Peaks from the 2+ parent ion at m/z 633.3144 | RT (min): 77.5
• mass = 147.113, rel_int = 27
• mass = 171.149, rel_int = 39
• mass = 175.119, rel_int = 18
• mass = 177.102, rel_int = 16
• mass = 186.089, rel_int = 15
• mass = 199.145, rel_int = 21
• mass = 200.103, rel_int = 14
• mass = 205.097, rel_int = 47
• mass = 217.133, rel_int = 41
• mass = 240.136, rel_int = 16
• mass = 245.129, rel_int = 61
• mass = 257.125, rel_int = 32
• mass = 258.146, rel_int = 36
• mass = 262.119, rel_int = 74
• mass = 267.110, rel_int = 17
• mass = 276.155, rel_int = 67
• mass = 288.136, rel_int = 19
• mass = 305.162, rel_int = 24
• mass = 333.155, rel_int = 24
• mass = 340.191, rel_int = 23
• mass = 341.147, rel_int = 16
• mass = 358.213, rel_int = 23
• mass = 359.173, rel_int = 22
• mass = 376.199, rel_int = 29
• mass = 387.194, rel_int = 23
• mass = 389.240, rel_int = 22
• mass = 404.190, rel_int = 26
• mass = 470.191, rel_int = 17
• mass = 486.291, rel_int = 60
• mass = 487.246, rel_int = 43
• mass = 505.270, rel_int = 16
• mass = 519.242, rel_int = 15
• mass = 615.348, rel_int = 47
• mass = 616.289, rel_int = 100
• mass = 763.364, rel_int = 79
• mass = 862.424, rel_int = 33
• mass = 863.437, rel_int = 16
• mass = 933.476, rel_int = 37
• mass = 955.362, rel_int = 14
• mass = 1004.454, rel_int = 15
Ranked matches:
  FGGAAVFPDQEK (99%)
Formula: C58H84N14O18
Calculated mass: 1264.6088 Da
Mass error: +4.3 ppm
Bond coverage: 10 of 11
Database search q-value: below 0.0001
Taxon: Rattus norvegicus
Assignments:
y5	616.289
y6	763.364
b3	262.119
y2	276.155
internal FP	245.129
b2	205.097
internal FP-CO	217.133
y8	933.476
y2-H2O	258.146
b9	862.424
internal GGAA	257.125
a5	376.199
y1	147.113
b5	404.190
b4	333.155
a4	305.162
y3-NH3	387.194
internal PDQE	470.191
internal PDQ	341.147
a2	177.102
internal GGA	186.089
y4	519.242
internal GAA	200.103

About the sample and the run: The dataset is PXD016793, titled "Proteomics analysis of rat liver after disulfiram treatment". The sample was obtained from Rattus norvegicus. Experimental condition: strain: Sprague-Dawley; material: liver; treatment: disulfiram; dose: 100 mg/kg body weight; medium: standard diet; time: 12 weeks. Proteins were proteolysed with trypsin. Data were collected with HCD fragmentation on Q Exactive.